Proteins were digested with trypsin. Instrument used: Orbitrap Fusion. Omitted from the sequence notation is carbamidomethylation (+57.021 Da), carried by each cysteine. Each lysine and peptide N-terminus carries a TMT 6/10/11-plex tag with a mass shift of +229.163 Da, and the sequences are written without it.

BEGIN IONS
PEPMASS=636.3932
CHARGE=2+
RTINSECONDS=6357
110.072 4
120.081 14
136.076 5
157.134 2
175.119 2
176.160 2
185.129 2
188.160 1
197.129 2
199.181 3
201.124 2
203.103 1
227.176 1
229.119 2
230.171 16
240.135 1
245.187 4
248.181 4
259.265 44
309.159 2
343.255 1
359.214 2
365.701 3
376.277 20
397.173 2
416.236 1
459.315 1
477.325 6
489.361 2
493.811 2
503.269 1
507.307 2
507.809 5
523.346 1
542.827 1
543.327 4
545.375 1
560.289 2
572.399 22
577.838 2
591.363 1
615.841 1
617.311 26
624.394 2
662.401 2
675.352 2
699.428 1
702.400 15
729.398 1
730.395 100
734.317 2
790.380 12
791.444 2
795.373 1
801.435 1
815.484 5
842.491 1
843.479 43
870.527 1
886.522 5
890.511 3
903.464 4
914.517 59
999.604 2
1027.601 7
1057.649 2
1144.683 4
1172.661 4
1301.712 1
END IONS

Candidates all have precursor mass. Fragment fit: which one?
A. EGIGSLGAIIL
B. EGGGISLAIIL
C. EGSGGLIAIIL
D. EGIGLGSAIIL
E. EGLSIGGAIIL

The answer is C, EGSGGLIAIIL.

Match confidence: high
Interpreted peaks: 157.134 (int. IA-CO), 185.129 (int. IA), 227.176 (y2-H2O), 230.171 (tag ion), 245.187 (y2), 359.214 (b1), 416.236 (b2), 503.269 (b3), 560.289 (b4), 617.311 (b5), 702.400 (a6), 730.395 (b6), 815.484 (a7), 843.479 (b7), 886.522 (a8), 914.517 (b8), 999.604 (a9), 1027.601 (b9)